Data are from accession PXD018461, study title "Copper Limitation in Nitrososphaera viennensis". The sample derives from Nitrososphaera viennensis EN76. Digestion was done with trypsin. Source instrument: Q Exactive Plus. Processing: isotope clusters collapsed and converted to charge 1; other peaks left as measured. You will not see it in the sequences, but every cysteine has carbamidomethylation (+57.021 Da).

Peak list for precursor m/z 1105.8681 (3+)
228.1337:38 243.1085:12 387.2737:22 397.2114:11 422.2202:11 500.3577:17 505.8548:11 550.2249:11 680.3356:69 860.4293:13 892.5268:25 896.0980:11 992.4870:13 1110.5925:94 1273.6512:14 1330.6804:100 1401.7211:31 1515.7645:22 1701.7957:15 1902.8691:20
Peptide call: QNNLNIYPFFYGSNQNAGYSMYTQIIVR 90%
Mods: none; Elemental formula: C151H219N39O44S; Monoisotopic mass: 3314.5819 Da; Matched intensity: 82%; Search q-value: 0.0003; Protein match: DUF541 domain-containing protein (NVIE_006880, A0A060HH59); Protein positions: 268-295; Neutral mass: 3314.582 Da
Matched peaks:
228.13 internal-NL
243.11 b2
387.27 y3
500.36 y4
680.34 b6-17
860.43 b7
892.53 y7
1110.59 y9
1273.65 y10
1330.68 y11
1401.72 y12
1515.76 y13